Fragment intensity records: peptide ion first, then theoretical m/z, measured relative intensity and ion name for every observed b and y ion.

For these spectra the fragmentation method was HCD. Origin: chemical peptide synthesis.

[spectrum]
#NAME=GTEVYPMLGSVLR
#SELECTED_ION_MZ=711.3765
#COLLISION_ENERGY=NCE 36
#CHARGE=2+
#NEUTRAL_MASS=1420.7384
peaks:
159.076 8 b2
175.119 9 y1
288.119 22 b3
288.203 2 y2
387.187 6 b4
387.271 1 y3
436.755 5 y8^2
474.303 2 y4
531.325 11 y5
644.409 10 y6
775.449 8 y7
872.502 100 y8
1035.566 38 y9
1134.634 8 y10
1263.677 1 y11

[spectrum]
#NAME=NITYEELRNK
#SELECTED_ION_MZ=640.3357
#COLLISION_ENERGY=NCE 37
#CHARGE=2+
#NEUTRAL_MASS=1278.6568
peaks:
147.113 3 y1
228.134 34 b2
261.156 6 y2
329.182 12 b3
394.717 2 y6^2
417.257 8 y3
476.248 6 y7^2
492.245 1 b4
510.261 1 b8^2
526.772 10 y8^2
530.341 26 y4
583.314 2 y9^2
659.383 23 y5
788.426 41 y6
951.489 44 y7
1019.516 1 b8
1052.537 100 y8
1133.559 1 b9
1165.621 1 y9

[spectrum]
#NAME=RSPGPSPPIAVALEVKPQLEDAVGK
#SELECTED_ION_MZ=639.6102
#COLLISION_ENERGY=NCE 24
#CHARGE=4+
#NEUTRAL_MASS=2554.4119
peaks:
147.113 9 y1
244.140 6 b2
340.180 18 b7^2
388.706 29 b8^2
398.215 5 b4
445.248 15 b9^2
475.936 6 y13^3
478.756 7 y9^2
480.767 57 b10^2
499.615 5 y14^3
530.301 53 b11^2
532.638 7 y15^3
556.317 7 y16^3
565.819 48 b12^2
566.330 28 b17^3
582.299 74 b6
592.338 36 y11^2
656.859 49 y12^2
658.714 100 y19^3
679.352 7 b7
713.401 85 y13^2
739.083 30 y22^3
748.920 65 y14^2
798.454 44 y15^2
833.972 35 y16^2
889.489 15 b9
890.514 13 y17^2
939.041 30 y18^2
960.526 17 b10

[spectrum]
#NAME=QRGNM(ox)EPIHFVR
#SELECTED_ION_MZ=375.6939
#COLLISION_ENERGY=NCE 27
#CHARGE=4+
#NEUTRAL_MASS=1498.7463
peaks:
175.119 27 y1
211.132 5 y3^2
228.619 4 b4^2
256.822 6 y6^3
274.187 25 y2
279.661 74 y4^2
285.167 2 b2
302.137 6 b5^2
336.203 11 y5^2
342.188 10 b3
348.848 2 y8^3
366.658 2 b6^2
384.729 69 y6^2
421.256 100 y3
449.251 3 y7^2
456.231 28 b4
457.903 8 y11^3
522.768 3 y8^2
540.256 2 b9^2
558.315 89 y4
603.267 5 b5
608.301 1 y10^2
671.399 19 y5
732.309 2 b6
768.452 20 y6
897.494 3 y7

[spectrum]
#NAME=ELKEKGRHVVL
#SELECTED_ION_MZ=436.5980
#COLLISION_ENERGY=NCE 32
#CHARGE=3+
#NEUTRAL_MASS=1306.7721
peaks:
132.102 100 y1
231.170 40 y2
243.134 5 b2
371.229 4 b3
404.761 14 y7^2
421.248 3 b7^2
469.283 6 y8^2
489.778 31 b8^2
500.271 8 b4
533.330 38 y9^2
539.312 74 b9^2
588.846 32 b10^2
589.872 9 y10^2
680.420 8 y6
808.515 7 y7
841.489 2 b7
937.558 5 y8
978.548 3 b8
1077.616 1 b9

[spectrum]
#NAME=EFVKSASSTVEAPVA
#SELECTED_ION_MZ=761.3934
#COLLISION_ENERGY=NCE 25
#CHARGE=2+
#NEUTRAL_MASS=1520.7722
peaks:
189.123 2 y2
286.176 100 y3
357.213 21 y4
469.235 2 b9^2
486.256 3 y5
518.769 3 b10^2
583.290 14 b11^2
618.809 11 b12^2
662.351 2 b6
667.335 12 b13^2
716.870 21 b14^2
749.383 3 b7
836.415 3 b8
937.463 3 b9
1018.505 5 y11
1036.531 6 b10
1165.573 13 b11
1236.611 43 b12

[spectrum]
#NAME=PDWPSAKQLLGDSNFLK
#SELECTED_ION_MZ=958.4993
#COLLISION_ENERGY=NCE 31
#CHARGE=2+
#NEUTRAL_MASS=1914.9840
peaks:
147.113 35 y1
213.087 89 b2
260.197 38 y2
399.166 70 b3
407.265 24 y3
496.219 10 b4
521.308 9 y4
608.340 58 y5
654.288 9 b6
698.349 8 b13^2
755.370 7 b14^2
759.420 62 y14^2
780.389 58 y7
782.383 9 b7
828.904 10 b15^2
852.459 100 y15^2
885.446 6 b16^2
893.473 54 y8
1006.557 68 y9
1023.526 9 b9
1134.615 24 y10
1136.610 25 b10
1262.710 23 y11
1308.658 10 b12
1420.779 10 y13
1517.832 36 y14

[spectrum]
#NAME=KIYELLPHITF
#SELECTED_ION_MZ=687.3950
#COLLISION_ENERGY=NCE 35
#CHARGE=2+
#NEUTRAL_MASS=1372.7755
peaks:
166.086 20 y1
242.186 25 b2
267.134 37 y2
380.734 4 b6^2
405.250 9 b3
429.260 3 b7^2
497.790 90 b8^2
517.277 24 y4
534.292 6 b4
554.332 6 b9^2
604.856 9 b10^2
614.330 100 y5
647.376 21 b5
727.414 13 y6
760.460 76 b6
840.498 8 y7
857.513 37 b7
969.540 4 y8
994.572 25 b8
1107.656 4 b9
1132.604 19 y9
1245.688 4 y10

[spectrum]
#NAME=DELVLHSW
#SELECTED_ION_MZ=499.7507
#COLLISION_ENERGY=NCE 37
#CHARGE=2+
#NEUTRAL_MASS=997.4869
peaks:
205.097 21 y1
245.077 100 b2
292.129 16 y2
358.161 12 b3
429.188 56 y3
457.229 2 b4
542.272 23 y4
641.341 17 y5
754.425 11 y6

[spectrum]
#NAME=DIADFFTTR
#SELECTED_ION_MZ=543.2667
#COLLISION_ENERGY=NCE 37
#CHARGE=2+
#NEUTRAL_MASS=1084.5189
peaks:
175.119 40 y1
229.118 38 b2
276.167 6 y2
377.214 10 y3
524.283 26 y4
671.351 66 y5
786.378 44 y6
857.415 100 y7

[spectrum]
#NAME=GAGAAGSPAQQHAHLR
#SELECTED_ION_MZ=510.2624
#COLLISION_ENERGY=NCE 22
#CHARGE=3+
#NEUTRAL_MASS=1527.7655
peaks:
129.066 8 b2
175.119 1 y1
186.087 11 b3
257.124 22 b4
328.162 21 b5
385.183 3 b6
472.215 2 b7
529.286 26 y9^2
572.802 13 y10^2
601.313 100 y11^2
636.831 96 y12^2
672.350 10 y13^2
700.861 35 y14^2

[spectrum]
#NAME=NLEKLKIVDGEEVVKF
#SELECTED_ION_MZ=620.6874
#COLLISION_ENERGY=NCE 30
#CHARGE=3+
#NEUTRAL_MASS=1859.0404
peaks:
166.086 100 y1
197.128 2 y3^2
228.134 15 b2
294.181 26 y2
357.177 5 b3
393.250 4 y3
420.271 2 b7^2
469.805 2 b8^2
485.272 2 b4
492.318 2 y4
527.319 6 b9^2
598.356 5 b5
631.853 2 y11^2
684.872 12 b12^2
688.395 3 y12^2
734.406 12 b13^2
750.403 2 y6
752.443 5 y13^2
807.425 7 y7
816.964 11 y14^2
839.535 2 b7
922.452 10 y8
1021.520 4 y9

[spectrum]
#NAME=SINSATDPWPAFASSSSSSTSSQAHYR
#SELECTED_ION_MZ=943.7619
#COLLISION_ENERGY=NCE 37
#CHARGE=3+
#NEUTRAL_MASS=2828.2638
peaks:
175.119 100 y1
201.123 88 b2
315.166 26 b3
338.182 19 y2
475.241 17 y3
546.278 28 y4
674.337 16 y5
848.401 24 y7
929.422 66 y18^2
949.449 51 y8
1022.461 18 y19^2
1036.481 55 y9
1123.513 51 y10
1210.545 32 y11
1297.577 24 y12
1384.609 22 y13
1471.641 55 y14
1542.678 30 y15
1689.746 20 y16
1857.836 24 y18